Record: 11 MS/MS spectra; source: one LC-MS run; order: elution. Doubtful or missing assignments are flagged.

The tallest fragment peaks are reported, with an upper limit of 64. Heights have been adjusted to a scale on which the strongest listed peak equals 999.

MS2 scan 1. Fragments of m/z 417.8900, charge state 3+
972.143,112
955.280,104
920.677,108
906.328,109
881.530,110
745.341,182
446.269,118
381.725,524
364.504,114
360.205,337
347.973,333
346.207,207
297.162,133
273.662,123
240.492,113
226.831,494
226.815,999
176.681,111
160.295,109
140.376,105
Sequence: none found
Measured neutral mass: 1250.648 Da

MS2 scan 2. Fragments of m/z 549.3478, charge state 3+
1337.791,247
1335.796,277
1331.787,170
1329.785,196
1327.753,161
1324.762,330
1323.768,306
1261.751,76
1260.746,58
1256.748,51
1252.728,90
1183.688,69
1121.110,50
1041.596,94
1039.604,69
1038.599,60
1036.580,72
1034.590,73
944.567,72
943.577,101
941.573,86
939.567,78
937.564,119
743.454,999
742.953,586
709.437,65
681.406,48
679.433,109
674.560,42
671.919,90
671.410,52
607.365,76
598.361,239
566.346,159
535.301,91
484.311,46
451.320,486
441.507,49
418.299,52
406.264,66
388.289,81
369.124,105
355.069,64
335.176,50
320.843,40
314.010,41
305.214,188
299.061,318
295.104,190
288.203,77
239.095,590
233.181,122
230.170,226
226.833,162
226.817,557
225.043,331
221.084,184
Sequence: no reliable match
Measured neutral mass: 1645.022 Da

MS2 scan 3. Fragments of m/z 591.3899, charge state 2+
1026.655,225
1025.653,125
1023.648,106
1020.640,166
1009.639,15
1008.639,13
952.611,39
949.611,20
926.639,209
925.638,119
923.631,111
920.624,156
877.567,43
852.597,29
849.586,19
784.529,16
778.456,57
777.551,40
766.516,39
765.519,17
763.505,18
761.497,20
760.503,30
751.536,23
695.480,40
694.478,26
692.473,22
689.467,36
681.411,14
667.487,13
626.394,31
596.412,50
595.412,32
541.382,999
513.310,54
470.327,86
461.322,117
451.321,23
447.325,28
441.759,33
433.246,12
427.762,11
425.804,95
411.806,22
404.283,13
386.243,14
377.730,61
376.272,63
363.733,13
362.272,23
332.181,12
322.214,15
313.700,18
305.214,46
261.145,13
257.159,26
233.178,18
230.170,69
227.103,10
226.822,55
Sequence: no reliable match
Measured neutral mass: 1180.765 Da

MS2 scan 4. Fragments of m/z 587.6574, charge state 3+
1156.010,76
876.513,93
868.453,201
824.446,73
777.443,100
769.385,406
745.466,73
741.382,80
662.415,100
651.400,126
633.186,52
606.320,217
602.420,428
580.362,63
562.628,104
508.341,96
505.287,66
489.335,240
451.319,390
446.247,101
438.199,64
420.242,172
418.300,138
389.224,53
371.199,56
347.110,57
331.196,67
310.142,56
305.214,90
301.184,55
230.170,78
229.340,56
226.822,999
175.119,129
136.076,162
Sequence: none found
Measured neutral mass: 1759.950 Da

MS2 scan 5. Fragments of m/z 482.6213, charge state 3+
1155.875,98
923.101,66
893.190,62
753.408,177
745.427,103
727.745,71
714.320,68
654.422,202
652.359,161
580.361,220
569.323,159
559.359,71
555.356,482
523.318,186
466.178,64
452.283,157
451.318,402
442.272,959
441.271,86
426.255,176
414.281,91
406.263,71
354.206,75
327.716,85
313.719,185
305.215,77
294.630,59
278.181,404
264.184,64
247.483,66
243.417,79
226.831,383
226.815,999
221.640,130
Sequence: unknown
Measured neutral mass: 1444.842 Da

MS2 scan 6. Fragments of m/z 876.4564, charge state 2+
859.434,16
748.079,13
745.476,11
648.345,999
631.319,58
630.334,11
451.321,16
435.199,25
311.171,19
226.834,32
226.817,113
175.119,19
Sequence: no confident match
Measured neutral mass: 1750.898 Da

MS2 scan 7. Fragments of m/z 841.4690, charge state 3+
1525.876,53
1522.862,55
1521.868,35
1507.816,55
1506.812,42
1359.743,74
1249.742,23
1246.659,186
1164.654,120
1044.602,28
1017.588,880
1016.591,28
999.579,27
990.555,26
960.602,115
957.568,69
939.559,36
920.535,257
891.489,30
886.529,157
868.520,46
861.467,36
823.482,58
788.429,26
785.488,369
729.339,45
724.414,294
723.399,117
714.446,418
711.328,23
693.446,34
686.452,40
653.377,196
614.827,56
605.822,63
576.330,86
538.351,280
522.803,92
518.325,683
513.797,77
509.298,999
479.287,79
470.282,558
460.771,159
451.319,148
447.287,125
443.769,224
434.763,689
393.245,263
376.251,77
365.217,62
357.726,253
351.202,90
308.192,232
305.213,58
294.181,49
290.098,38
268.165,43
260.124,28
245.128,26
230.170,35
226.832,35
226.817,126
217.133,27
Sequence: no confident match
Measured neutral mass: 2521.385 Da
Seems to contain ions of: (tmtpro)-AAAPVATASSDIFPPVADSK(tmtpro), charge 3, m/z 841.80; its peaks: b2 447.29, y1 451.32, b3 518.33, y2 538.35, y3 653.38, b5 714.45, y4 724.41, b6 785.49, y5 823.48, b7 886.53, y6 920.54, b8 957.57, y7 1017.59, b9 1044.60, y8 1164.65, b11 1246.66, b12 1359.74, b13 1506.81

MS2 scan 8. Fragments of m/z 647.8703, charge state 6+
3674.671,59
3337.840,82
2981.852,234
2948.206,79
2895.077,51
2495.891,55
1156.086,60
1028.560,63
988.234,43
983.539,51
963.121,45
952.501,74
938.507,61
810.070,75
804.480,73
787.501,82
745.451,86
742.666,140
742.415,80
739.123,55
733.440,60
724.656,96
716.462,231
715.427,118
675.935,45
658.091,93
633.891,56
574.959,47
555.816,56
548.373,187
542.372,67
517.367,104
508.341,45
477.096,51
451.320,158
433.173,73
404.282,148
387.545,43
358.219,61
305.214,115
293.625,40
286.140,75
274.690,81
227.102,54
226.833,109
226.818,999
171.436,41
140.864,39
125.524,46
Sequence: no confident match
Measured neutral mass: 3881.178 Da

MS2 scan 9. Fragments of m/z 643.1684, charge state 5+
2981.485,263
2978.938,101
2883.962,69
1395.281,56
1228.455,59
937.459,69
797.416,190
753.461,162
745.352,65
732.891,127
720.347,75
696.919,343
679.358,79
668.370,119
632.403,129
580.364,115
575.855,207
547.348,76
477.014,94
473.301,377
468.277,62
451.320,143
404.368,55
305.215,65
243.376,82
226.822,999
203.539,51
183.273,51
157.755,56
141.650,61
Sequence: (tmtpro)-IK(tmtpro)DQGLELIEESSTDPLRPPLPR - fairly confident, 90%
Modifications: a TMTpro tag on the N-terminus and a TMTpro tag on K2
Molecular formula: C130[13C]14H241N33[15N]4O44
Mass error: -1.6 ppm
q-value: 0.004
Protein's organism: Bdellovibrio bacteriovorus
Measured neutral mass: 3210.806 Da
What each peak is:
mz,ion
305.22,intact tag
473.30,y8^2
547.35,b4^2
575.86,b5^2
632.40,b6^2
668.37,y12^2
696.92,b7^2
732.89,y13^2
753.46,b8^2
797.42,y14^2

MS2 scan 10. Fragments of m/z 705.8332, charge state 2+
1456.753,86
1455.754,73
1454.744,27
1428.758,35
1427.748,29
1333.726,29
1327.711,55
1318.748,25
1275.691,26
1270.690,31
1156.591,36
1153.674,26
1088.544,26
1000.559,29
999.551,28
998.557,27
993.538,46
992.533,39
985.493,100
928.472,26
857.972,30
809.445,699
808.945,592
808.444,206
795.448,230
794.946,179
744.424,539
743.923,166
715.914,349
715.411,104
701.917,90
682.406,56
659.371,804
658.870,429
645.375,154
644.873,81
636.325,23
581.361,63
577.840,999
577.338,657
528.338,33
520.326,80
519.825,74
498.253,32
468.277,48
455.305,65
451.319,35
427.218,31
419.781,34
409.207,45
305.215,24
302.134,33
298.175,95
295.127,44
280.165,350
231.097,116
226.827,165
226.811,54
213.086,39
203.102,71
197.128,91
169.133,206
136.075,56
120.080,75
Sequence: (tmtpro)-YITMDGMFE - leaning, 75%
Measured neutral mass: 1409.652 Da
What each peak is:
mz,ion
120.08,imm(F)
136.08,imm(Y)
295.13,y2
305.22,intact tag
468.28,b1
581.36,b2
682.41,b3
928.47,b5
985.49,b6

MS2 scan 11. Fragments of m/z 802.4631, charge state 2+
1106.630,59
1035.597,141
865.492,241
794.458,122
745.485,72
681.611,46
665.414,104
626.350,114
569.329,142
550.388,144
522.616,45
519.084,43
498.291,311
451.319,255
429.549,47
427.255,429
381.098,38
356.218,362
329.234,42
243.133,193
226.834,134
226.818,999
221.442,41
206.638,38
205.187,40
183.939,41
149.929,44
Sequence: unknown
Measured neutral mass: 1602.912 Da

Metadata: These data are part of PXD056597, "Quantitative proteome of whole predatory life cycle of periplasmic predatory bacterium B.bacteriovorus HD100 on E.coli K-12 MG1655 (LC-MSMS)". Sample species: Bdellovibrio bacteriovorus HD100. Sample conditions: strain: HD100 and K-12 MG1655; material: cell pellet; genotype: wild type; medium: Ca/HEPES buffer. The peptides result from digestion with trypsin. Instrument = Orbitrap Fusion Lumos.